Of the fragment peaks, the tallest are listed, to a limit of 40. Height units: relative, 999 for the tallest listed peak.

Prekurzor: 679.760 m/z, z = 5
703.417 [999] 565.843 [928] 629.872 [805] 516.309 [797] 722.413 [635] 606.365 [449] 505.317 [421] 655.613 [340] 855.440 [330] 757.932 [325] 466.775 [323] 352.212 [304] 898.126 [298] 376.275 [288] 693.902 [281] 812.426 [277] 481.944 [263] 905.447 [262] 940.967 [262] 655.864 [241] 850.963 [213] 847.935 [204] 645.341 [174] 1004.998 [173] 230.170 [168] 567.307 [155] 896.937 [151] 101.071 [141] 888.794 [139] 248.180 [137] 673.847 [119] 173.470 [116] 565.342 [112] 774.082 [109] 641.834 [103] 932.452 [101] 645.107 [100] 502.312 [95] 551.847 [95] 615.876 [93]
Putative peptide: (+229.16)-SEK(+229.16)EVVQQGAADSAARPHDEQPTEK(+229.16)
Probability: 99%
Elemental formula: C135[13C]12H239N38[15N]3O50
Theoretical neutral mass: 3393.7733 Da
Bonds covered: 16 of 24
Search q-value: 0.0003
Protein: Oligopeptide transporter protein (CTHT_0074600, G0SI59)
Protein's organism: Chaetomium thermophilum
Neutral mass: 3393.764 Da
Order taken from the database: S1-E4, S13-H18
Assignments: 101.071 (imm Q), 230.170 (tag ion), 352.212 (y4^2), 376.275 (y1), 466.775 (b4^2), 505.317 (y2), 516.309 (b5^2), 565.843 (b6^2), 606.365 (y3), 629.872 (b7^2), 693.902 (b8^2), 703.417 (y4), 722.413 (b9^2), 757.932 (b10^2), 774.082 (b18^3), 812.426 (b19^3), 847.935 (y13^2), 850.963 (b12^2), 855.440 (b20^3), 896.937 (y14-17^2), 898.126 (b21^3), 905.447 (y14^2), 932.452 (y15-17^2), 940.967 (y15^2), 1004.998 (y17^2)

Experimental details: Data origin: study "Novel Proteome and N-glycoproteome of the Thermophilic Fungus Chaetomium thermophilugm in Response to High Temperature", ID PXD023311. Organism(s): Thermochaetoides thermophila. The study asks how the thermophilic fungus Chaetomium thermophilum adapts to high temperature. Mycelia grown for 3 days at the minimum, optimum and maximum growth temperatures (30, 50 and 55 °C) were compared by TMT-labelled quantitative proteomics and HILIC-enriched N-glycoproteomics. Experimental condition: strain: CGMCC 3.17990; material: mycelium; medium: CCM medium; time: 3 days growth; temperature: 30, 50 and 55 °C mixed in one TMT set; fraction: 4. Proteolysis: trypsin. Instrument: Q Exactive Plus, HCD.